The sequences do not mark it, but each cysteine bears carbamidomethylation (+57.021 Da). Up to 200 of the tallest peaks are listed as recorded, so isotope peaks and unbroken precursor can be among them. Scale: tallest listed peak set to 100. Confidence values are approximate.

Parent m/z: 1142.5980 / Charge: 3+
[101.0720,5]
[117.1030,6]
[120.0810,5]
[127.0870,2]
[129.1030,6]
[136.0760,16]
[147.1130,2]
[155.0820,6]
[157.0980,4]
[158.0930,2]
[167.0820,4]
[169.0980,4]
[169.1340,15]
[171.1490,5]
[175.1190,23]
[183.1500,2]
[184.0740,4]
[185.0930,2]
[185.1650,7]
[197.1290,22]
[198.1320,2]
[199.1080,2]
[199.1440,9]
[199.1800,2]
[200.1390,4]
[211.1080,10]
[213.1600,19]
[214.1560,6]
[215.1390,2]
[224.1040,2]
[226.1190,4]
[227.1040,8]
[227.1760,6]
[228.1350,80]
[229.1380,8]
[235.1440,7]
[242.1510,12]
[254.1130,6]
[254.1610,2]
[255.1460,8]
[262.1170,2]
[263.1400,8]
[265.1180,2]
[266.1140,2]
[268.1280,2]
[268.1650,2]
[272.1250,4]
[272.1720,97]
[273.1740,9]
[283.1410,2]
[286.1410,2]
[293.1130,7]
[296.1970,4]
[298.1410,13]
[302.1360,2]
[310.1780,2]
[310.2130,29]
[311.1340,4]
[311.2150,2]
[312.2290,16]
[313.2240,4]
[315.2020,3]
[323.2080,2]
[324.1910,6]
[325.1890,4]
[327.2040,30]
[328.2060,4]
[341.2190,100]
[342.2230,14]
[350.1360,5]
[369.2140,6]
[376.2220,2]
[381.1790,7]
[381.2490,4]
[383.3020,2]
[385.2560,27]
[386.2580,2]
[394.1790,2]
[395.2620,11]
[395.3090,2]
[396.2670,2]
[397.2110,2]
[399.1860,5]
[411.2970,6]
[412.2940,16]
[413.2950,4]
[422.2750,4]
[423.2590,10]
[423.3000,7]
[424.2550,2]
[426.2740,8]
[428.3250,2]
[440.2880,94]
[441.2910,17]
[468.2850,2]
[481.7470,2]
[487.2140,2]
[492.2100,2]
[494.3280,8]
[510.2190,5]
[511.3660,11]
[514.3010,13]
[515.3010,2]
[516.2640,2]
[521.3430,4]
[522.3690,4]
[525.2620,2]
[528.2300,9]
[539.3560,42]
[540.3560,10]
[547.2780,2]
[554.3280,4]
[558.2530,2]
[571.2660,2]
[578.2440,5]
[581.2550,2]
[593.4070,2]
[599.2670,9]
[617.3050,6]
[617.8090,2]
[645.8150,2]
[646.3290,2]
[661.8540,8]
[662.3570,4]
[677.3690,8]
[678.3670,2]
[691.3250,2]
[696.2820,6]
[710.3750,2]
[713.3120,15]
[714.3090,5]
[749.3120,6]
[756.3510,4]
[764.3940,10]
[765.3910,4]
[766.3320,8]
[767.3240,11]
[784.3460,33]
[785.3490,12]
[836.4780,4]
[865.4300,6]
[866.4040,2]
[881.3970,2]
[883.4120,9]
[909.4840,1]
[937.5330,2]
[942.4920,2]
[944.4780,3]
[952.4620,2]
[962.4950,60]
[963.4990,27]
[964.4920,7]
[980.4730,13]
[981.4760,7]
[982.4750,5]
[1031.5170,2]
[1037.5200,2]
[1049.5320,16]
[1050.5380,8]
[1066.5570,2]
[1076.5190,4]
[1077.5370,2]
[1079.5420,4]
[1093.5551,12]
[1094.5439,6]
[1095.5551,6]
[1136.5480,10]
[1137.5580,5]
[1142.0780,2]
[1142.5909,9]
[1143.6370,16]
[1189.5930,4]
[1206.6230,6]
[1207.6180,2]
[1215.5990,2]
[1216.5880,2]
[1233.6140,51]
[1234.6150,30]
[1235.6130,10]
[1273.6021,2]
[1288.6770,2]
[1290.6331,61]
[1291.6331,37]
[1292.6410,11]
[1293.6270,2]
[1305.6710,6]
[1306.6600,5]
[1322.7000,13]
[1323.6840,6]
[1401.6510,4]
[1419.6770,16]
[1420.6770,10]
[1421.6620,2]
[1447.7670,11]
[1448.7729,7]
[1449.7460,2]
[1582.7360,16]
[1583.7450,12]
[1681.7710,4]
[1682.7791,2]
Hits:
* VQLVVPEATEANAPVLLVYEGPSSPTSYEIPR - 99%
Molecular formula: C155H245N37O50; Mass error: -1.3 ppm; Cleavages seen: 20 of 31; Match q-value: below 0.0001; Protein's organism: Neurospora crassa; Precursor neutral mass: 3424.772 Da; Order not fixed by the main ion series: V1-Q2, P6-A8, E10-A13, P14-V18, P25-T26
Peak annotations:
- 341.2190: b3
- 272.1720: y2
- 440.2880: b4
- 228.1350: b2
- 1290.6331: y12
- 962.4950: y8
- 1233.6140: y11
- 539.3560: b5
- 1291.6331: y12 M+1
- 1234.6150: y11 M+1
- 310.2130: PVL internal
- 385.2560: y3
- 963.4990: y8 M+1
- 175.1190: y1
- 197.1290: VP internal
- 213.1600: LV internal
- 441.2910: b4 M+1
- 412.2940: a4
- 1049.5320: y9
- 136.0760: immonium Y
- 1419.6770: y13
- 1582.7360: y14
- 312.2290: LVV internal
- 169.1340: VP-28 internal
- 342.2230: b3 M+1
- 1322.7000: b13
- 514.3010: y4
- 298.1410: PEA internal
- 1583.7450: y14 M+1
- 242.1510: QL internal
- 1292.6410: y12 M+2
- 211.1080: b2-17
- 1420.6770: y13 M+1
- 764.3940: y6
- 1235.6130: y11 M+2
- 540.3560: b5 M+1
- 1136.5480: y10
- 423.2590: b4-17
- 599.2670: PEATEA internal
- 199.1440: VV internal
- 273.1740: y2 M+1
- 528.2300: PEATE internal
- 1050.5380: y9 M+1
- 255.1460: y2-17
- 263.1400: VY internal
- 227.1040: PE internal
- 229.1380: b2 M+1
- 677.3690: y5
- 185.1650: LV-28 internal
- 423.3000: PVLL internal
- 293.1130: YE internal
- 235.1440: VY-28 internal
- 214.1560: QL-28 internal
- 324.1910: b3-17
- 227.1760: LL internal
- 254.1130: PSS-18 internal
- 1305.6710: b13-17
- 617.3050: y11(2+)
- 155.0820: GP internal
- 350.1360: YEG internal
- 1137.5580: y10 M+1
- 171.1490: VV-28 internal
- 399.1860: PEAT internal
- 578.2440: PTSYE internal
- 101.0720: immonium Q
- 836.4780: b8
- 200.1390: a2
- 296.1970: VVP internal
- 765.3910: y6 M+1
- 422.2750: b4-18
- 167.0820: PS-18 internal
- 313.2240: a3
- 521.3430: b5-18
- 413.2950: a4 M+1
- 169.0980: AP internal
- 522.3690: PVLLV internal
- 157.0980: PS-28 internal
- 272.1250: PSS internal
- 381.2490: APVL internal
- 1401.6510: y13-18
- 944.4780: y8-18
- 265.1180: YE-28 internal
- 323.2080: b3-18
- 283.1410: NAP internal
- 127.0870: GP-28 internal
- 185.0930: PS internal
- 617.8090: y11(2+) M+1
- 515.3010: y4 M+1
- 516.2640: y9-18(2+)
- 645.8150: y12(2+)
- 678.3670: y5 M+1
- 158.0930: y1-17
- 302.1360: EAT internal
- 311.2150: PVL internal M+1
- 937.5330: b9
- 1273.6021: y12-17
- 254.1610: y2-18
- 397.2110: VPEA internal
- 1216.5880: y11-17
- 199.1800: LL-28 internal
- 286.1410: SPT internal
- 198.1320: VP internal M+1
- 386.2580: y3 M+1
- 1215.5990: y11-18
- 376.2220: LVY internal
- 481.7470: y8(2+)
- 199.1080: PT internal
- 1031.5170: y9-18
- 268.1280: SPT-18 internal
- 268.1650: APV internal
- 525.2620: y9(2+)

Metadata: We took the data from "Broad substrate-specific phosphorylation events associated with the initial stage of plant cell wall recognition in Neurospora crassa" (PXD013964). organism=Neurospora crassa. Experimental condition: strain: FGSC 2489; genotype: wild type; medium: Vogel's salts, pre-grown on 2% sucrose; treatment: D-galacturonic acid + L-rhamnose; dose: 1 mM each; time: 2 minute. Protease: trypsin. The mass spectrometer was Q Exactive.